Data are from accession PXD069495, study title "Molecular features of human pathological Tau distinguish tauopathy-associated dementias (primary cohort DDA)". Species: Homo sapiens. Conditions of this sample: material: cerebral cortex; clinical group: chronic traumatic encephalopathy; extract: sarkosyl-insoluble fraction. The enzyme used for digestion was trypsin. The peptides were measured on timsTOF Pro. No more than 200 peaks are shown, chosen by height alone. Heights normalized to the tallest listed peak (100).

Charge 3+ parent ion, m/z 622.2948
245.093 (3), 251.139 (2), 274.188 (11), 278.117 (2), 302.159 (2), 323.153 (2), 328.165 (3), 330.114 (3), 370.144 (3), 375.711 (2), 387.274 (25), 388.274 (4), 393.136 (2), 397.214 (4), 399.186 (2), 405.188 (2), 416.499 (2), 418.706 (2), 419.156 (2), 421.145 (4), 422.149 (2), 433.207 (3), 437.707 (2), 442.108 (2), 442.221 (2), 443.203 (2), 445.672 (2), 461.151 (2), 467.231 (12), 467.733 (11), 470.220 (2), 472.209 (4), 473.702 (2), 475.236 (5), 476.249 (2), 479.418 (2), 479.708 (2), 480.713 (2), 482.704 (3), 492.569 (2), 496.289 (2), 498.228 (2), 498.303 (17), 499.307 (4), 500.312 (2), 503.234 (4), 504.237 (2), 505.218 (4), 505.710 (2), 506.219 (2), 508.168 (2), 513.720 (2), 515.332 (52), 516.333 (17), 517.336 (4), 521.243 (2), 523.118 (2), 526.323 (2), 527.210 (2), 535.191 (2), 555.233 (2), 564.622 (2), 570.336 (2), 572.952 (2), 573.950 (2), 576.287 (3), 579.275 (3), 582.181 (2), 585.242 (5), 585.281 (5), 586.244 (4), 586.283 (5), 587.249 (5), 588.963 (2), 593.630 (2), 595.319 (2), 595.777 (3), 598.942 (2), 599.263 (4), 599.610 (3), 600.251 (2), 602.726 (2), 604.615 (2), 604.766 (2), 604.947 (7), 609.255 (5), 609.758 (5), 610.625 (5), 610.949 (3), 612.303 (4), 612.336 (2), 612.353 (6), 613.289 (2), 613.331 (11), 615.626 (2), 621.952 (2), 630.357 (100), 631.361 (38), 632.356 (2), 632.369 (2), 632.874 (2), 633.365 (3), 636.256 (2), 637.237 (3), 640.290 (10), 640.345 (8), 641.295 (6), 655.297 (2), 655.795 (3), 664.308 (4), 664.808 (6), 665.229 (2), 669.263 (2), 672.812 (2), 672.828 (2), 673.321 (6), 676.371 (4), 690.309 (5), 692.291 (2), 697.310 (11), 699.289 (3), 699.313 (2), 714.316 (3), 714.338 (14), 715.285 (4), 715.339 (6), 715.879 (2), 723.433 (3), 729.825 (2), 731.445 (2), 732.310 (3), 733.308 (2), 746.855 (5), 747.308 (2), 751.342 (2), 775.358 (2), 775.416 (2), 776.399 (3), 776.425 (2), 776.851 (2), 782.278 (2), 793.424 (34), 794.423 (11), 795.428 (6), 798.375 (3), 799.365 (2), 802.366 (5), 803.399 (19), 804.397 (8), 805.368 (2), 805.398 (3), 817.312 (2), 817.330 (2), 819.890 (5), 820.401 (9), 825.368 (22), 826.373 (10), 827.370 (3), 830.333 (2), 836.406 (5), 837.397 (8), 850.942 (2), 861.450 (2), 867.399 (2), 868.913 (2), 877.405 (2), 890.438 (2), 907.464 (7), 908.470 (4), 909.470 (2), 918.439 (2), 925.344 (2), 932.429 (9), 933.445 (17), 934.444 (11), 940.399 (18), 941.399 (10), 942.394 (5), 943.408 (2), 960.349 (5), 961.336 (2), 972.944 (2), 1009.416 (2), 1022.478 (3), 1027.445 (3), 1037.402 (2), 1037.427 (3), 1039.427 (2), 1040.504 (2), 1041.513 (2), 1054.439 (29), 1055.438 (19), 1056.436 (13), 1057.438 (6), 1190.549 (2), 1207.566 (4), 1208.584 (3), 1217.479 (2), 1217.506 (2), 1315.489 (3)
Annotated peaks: 274.188 = y2, 387.274 = y3, 388.274 = y3 isotope, 397.214 = y6++, 479.708 = b8++, 498.303 = y4-NH3, 499.307 = y4-NH3 isotope, 500.312 = y4-NH3 2nd isotope, 503.234 = b4-H2O, 504.237 = b4-H2O isotope, 508.168 = internal DNYD, 515.332 = y4, 516.333 = y4 isotope, 517.336 = y4 2nd isotope, 521.243 = b4, 579.275 = y14+++, 586.283 = internal PFFHG, 595.777 = y10-NH3++, 609.255 = b10-H2O++, 609.758 = b10-H2O++ isotope, 612.353 = y5-H2O, 613.331 = y5-NH3, 630.357 = y5, 631.361 = y5 isotope, 632.369 = y5 2nd isotope, 640.290 = b5-H2O, 641.295 = b5-H2O isotope, 664.308 = y11-NH3++, 664.808 = y11-NH3++ isotope, 672.812 = y11++, 697.310 = b6-H2O, 714.338 = internal PFFHGQ, 715.339 = internal PFFHGQ isotope, 775.416 = y6-H2O, 776.399 = y6-NH3, 776.425 = y6-H2O isotope, 793.424 = y6, 794.423 = y6 isotope, 795.428 = y6 2nd isotope, 819.890 = y13++, 825.368 = b7-H2O, 826.373 = b7-H2O isotope, 827.370 = b7-H2O 2nd isotope, 890.438 = y7-NH3, 907.464 = y7, 908.470 = y7 isotope, 909.470 = y7 2nd isotope, 940.399 = b8-H2O, 941.399 = b8-H2O isotope, 942.394 = b8-H2O 2nd isotope, 1022.478 = y8, 1054.439 = b9-H2O, 1055.438 = b9-H2O isotope, 1056.436 = b9-H2O 2nd isotope, 1057.438 = b9-H2O 3rd isotope, 1190.549 = y10-NH3, 1207.566 = y10, 1217.506 = b10-H2O
ID: EPFFHGQDNYDQLVR
Chance of being right: 99%
Formula: C84H117N23O26
Error: +4.6 ppm
Share of listed intensity explained: 58%
Protein's organism: Homo sapiens